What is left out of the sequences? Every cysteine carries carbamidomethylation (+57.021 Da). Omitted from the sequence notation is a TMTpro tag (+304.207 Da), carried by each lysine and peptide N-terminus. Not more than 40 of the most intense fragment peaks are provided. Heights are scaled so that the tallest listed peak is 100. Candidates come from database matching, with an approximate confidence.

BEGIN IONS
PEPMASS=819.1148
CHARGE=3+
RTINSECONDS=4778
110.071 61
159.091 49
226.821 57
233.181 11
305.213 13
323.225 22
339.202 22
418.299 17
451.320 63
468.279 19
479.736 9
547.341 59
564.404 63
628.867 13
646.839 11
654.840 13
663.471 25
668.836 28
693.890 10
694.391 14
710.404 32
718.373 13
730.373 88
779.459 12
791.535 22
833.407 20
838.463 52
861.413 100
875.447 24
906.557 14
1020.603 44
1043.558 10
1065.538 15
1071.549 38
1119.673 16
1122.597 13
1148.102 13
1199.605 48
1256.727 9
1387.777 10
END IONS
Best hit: YFDMPLQHVNDQVLK
Reliability: very strong
Mods: only the fixed ones | Molecular formula: C100[13C]14H177N23[15N]4O30S | Calculated monoisotopic mass: 2454.3226 Da | Precursor error: -0.0 ppm | Intensity explained: 61% | Cleavages seen: 12 of 14 | Protein: Ribosomal protein uS12 methylthiotransferase RimO (rimO, Q6MGT1) | Position in protein: 270-284
Matched peaks: 110.07 [immonium H], 305.21 [intact tag], 339.20 [internal PLQ], 451.32 [y1], 468.28 [b1], 564.40 [y2], 628.87 [y8^2+], 663.47 [y3], 668.84 [b8^2+], 718.37 [b9^2+], 730.37 [b3], 791.54 [y4], 861.41 [b4], 906.56 [y5], 1020.60 [y6], 1043.56 [a6], 1071.55 [b6], 1119.67 [y7], 1199.61 [b7], 1256.73 [y8]

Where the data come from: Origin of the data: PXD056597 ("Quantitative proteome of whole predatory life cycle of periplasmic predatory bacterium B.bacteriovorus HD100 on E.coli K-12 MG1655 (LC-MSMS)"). The sample material stems from Bdellovibrio bacteriovorus HD100. Conditions of this sample: strain: HD100 and K-12 MG1655; material: cell pellet; genotype: wild type; medium: Ca/HEPES buffer. Enzymatic digestion was performed using trypsin. The mass spectrometer was Orbitrap Fusion Lumos.